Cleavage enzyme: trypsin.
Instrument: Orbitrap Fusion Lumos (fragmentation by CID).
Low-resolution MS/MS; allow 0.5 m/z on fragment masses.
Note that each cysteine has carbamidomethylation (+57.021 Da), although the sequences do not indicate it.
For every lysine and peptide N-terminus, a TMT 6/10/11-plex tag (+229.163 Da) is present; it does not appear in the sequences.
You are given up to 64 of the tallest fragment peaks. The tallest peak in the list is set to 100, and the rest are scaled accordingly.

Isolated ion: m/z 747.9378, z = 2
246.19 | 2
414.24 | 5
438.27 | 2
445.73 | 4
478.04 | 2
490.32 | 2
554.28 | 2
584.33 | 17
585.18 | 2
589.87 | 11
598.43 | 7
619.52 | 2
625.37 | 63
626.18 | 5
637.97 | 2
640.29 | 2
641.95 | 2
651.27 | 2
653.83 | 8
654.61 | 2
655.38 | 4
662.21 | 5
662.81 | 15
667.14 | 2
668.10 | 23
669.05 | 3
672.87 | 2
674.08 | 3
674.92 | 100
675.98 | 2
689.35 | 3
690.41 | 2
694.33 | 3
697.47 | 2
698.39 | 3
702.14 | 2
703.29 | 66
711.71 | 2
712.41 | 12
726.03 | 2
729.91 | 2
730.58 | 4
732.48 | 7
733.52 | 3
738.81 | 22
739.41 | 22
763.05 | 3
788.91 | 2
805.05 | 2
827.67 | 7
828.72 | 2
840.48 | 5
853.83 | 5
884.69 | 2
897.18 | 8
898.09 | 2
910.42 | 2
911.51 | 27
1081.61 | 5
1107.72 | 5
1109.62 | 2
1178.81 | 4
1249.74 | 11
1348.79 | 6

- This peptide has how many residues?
  It contains 13 residues.

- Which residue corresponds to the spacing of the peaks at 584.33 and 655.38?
  The gap amounts to 71.05; the matching residue is alanine (A) at residue mass 71.04.

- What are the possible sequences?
  AIPDLTAPVAAVQ (almost certain)

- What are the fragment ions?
  246.19 -> y2 | 414.24 -> b2 | 584.33 -> y6 | 585.18 -> y6 M+1 | 598.43 -> a4 | 655.38 -> y7 | 738.81 -> prec-18^2 | 840.48 -> b6 | 911.51 -> b7 | 1081.61 -> y11 | 1107.72 -> b9 | 1178.81 -> b10 | 1249.74 -> b11 | 1348.79 -> b12

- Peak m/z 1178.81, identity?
  The peak at m/z 1178.81 is b10: the first 10 residues (AIPDLTAPVA), charge 1+.